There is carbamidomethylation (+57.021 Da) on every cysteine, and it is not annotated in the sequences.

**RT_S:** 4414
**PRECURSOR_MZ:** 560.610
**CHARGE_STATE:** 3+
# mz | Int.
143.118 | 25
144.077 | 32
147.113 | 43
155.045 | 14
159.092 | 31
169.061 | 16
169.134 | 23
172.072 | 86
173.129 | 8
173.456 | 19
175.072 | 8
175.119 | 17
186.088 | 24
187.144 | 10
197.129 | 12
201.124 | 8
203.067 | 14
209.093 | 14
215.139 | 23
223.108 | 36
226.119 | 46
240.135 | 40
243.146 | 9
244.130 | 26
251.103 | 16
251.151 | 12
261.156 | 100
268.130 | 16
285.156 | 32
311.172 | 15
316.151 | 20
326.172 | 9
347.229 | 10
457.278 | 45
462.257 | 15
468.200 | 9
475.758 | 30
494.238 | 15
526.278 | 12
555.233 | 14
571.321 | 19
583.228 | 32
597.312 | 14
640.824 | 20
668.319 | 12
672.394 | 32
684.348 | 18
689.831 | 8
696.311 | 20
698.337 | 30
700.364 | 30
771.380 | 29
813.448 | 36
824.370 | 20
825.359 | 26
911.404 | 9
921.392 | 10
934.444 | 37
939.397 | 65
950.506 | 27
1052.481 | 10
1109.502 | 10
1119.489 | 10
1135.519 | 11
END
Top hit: NGIDSGWHIENPVNK
Confidence: confident
Mods: none; Chemical formula: C73H110N22O24; Backbone bonds with an ion: 11 of 14; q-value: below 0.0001; Source protein: Leucine--tRNA ligase (leuS, Q8RIQ3); Protein positions: 303-317; Order not fixed by the main ion series: N1-G2, G6-W7, P12-V13
What each peak is:
144.077 a2
147.113 y1
155.045 b2-NH3
159.092 imm. W
169.134 int. PV-CO
172.072 b2
175.072 int. DS-CO
197.129 int. PV
203.067 int. DS
243.146 y2-H2O
244.130 y2-NH3
251.151 int. HI
261.156 y2
268.130 b3-NH3
285.156 b3
311.172 int. NPV
316.151 int. IDS
457.278 y4
468.200 int. SGWH
475.758 y8++
494.238 int. HIEN
571.321 y5
597.312 y10++
640.824 y11++
698.337 y12++
700.364 y6
813.448 y7
950.506 y8
1109.502 b10
Further peaks fit a co-eluting peptide: GQYSSAFGFR (2+, m/z 560.26): y1 175.119, b2 186.088, y4 526.278, y6 684.348, y7 771.380, y8 934.444

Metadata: The biological source of the sample is Fusobacterium nucleatum subsp. nucleatum ATCC 23726. Proteins were cut into peptides with trypsin. For these measurements the instrument was Orbitrap Fusion and fragmentation was done by HCD.